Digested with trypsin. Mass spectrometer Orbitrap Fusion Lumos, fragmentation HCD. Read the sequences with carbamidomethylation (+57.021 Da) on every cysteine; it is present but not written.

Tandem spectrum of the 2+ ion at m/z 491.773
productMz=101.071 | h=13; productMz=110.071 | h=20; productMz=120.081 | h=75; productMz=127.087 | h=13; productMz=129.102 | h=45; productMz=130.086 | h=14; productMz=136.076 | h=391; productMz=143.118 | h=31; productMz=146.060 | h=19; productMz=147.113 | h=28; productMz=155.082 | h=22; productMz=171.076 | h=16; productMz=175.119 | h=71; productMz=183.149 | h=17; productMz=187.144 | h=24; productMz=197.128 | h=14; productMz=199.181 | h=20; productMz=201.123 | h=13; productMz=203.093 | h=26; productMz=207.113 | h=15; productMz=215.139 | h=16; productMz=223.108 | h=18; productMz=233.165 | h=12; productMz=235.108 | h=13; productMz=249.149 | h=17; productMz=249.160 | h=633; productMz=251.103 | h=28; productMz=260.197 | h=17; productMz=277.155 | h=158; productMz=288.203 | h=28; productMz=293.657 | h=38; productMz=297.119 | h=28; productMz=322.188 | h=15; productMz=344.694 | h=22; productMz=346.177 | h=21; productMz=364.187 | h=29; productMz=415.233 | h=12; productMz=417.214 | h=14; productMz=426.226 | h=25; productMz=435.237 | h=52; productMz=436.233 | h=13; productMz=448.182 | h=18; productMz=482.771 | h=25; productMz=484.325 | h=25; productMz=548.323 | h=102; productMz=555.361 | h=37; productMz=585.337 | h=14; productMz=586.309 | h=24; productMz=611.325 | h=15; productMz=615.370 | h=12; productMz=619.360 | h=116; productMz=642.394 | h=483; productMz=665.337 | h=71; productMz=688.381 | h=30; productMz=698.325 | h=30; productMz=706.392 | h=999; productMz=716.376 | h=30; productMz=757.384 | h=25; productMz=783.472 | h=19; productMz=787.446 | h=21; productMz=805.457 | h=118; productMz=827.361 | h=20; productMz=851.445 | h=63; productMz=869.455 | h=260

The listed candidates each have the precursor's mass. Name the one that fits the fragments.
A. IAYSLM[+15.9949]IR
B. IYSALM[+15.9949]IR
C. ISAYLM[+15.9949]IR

B = IYSALM[+15.9949]IR.

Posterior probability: 99%
Assigned peaks:
175.119 → y1+
288.203 → y2+
435.237 → y3+
548.323 → y4+
619.360 → y5+
706.392 → y6+
869.455 → y7+
277.155 → b2+
364.187 → b3+
484.325 → y4-CH4SO+
555.361 → y5-CH4SO+
642.394 → y6-CH4SO+
688.381 → y6-H2O+
344.694 → y6-H2O++
805.457 → y7-CH4SO+
851.445 → y7-H2O+
426.226 → y7-H2O++
346.177 → b3-H2O+
417.214 → b4-H2O+
249.160 → a2+
482.771 → prec-H2O++
223.108 → int YS-CO
251.103 → int YS
136.076 → immonium Y